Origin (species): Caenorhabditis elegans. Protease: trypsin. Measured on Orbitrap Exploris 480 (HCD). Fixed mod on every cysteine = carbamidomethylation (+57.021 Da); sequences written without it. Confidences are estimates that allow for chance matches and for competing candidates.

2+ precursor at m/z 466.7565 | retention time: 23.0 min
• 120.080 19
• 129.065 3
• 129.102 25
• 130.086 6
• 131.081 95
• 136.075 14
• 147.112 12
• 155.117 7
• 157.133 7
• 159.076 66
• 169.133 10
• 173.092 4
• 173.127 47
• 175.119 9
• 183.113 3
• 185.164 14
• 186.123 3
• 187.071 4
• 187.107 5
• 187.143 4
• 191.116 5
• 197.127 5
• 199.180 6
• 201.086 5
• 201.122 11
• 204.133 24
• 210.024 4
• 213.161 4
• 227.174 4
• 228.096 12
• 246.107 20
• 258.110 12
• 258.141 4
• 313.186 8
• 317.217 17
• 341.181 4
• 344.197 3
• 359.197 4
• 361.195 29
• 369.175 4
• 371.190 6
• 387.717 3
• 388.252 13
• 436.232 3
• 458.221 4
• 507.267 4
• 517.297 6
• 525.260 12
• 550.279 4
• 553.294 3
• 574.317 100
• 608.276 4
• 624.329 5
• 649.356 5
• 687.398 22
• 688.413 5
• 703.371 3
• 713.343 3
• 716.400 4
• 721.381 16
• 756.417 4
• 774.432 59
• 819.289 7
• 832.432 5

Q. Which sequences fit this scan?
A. SASIGEALGK
Conf.: near certain, 99%

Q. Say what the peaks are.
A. 129.102 is y1-H2O, 130.086 is y1-NH3, 131.081 is a2, 147.112 is y1, 159.076 is b2, 173.092 is int(EA-CO), 173.127 is int(SI-CO), 183.113 is int(SI-H2O), 186.123 is y2-H2O, 187.071 is int(GE), 187.107 is y2-NH3, 201.086 is int(EA), 201.122 is int(SI), 204.133 is y2, 228.096 is b3-H2O, 246.107 is b3, 258.110 is int(GEA), 317.217 is y3, 341.181 is b4-H2O, 359.197 is b4, 371.190 is int(IGEA), 387.717 is y8++, 388.252 is y4, 517.297 is y5, 574.317 is y6, 687.398 is y7, 756.417 is y8-H2O, 774.432 is y8

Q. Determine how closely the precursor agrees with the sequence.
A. The m/z should be 466.7560 in theory, so the error is +1.1 ppm.